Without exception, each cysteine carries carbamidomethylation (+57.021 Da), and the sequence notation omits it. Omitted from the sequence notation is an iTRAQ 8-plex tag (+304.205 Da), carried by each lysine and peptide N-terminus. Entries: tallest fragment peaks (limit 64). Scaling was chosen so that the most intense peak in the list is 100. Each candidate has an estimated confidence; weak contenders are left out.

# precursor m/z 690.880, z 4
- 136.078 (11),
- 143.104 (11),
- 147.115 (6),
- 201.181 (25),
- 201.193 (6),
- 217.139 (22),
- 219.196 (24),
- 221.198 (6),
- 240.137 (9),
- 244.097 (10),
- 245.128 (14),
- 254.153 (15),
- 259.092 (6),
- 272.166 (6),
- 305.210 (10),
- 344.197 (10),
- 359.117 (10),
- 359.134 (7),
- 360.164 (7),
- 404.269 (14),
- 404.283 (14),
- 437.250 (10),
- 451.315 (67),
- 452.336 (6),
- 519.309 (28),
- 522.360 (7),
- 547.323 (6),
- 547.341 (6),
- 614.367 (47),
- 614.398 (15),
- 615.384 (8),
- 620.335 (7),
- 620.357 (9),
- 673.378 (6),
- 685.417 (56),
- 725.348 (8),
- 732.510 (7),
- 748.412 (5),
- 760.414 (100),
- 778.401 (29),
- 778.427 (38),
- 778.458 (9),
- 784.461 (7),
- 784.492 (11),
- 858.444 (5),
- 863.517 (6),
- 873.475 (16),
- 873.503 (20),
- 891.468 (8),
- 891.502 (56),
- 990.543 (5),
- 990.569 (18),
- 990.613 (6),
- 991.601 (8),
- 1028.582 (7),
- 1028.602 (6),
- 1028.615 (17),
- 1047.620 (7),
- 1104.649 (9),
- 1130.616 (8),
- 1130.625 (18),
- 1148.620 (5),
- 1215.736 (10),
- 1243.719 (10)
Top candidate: VDTASIVGTLIDQDPFVAYK (high, 99%)
Chemical formula: C112[13C]14H202N28[15N]2O38
Bond coverage: 11 of 19
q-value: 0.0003
Order not fixed by the main ion series: A4-S5, T9-D14, P15-F16, A18-Y19
Peak assignments: y(1) = 451.315 | y(3) = 685.417 | y(4) = 784.492 | y(6) = 1028.602 | b(1) = 404.283 | b(2) = 519.309 | b(3) = 620.357 | b(5) = 778.427 | b(6) = 891.502 | b(7) = 990.569 | b(8) = 1047.620 | b(4)-H2O = 673.378 | b(5)-H2O = 760.414 | b(6)-H2O = 873.503 | b(9)-H2O = 1130.625 | b(10)-H2O = 1243.719 | a(6) = 863.517 | internal-PF = 245.128 | internal-PFV = 344.197 | immonium Y = 136.078

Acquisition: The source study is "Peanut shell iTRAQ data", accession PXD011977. Organism(s): Arachis hypogaea. The protease used was trypsin. Acquired on TripleTOF 5600.